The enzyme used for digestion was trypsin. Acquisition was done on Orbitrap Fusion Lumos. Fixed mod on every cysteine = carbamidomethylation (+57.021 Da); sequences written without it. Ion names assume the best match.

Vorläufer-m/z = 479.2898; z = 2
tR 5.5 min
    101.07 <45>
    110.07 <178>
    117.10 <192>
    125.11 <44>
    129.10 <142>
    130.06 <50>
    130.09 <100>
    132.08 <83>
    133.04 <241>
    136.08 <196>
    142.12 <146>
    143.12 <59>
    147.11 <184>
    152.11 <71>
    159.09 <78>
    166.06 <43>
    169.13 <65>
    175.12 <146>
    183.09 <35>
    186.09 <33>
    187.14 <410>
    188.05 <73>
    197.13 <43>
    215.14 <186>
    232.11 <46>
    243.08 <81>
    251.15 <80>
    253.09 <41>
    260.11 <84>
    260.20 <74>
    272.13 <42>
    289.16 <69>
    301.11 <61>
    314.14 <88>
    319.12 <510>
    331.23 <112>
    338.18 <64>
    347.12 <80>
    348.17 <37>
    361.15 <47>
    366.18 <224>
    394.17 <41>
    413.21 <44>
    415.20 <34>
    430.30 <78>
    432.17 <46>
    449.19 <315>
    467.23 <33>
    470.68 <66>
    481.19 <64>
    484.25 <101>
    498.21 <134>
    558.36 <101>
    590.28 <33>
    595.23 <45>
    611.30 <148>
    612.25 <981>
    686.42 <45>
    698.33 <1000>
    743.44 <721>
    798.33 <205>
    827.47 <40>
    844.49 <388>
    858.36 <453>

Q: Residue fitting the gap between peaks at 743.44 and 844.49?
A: The gap comes to 101.05. The residue that fits is threonine (T), residue mass 101.05.

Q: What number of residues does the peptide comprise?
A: 9 residues in total.

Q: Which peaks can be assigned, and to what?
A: y7 at 743.44; a2 at 187.14; y8 at 844.49; b2 at 215.14; y1 at 147.11; y1-H2O at 129.10; y3 at 331.23; y5 at 558.36; y1-NH3 at 130.09; internal GQQ at 314.14; y4 at 430.30; y2 at 260.20; y6 at 686.42; Imm-Q at 101.07; internal GQQV at 413.21; b2-H2O at 197.13; y8-NH3 at 827.47; internal TGQQ at 415.20

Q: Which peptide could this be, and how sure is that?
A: LTGQQVAIK
Conf.: very high

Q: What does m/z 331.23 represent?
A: Peak m/z 331.23 -> y3: the last 3 residues (AIK), charge 1+.

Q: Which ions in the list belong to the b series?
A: b2.

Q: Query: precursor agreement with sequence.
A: Error in ppm: -0.5 (calculated m/z 479.2900).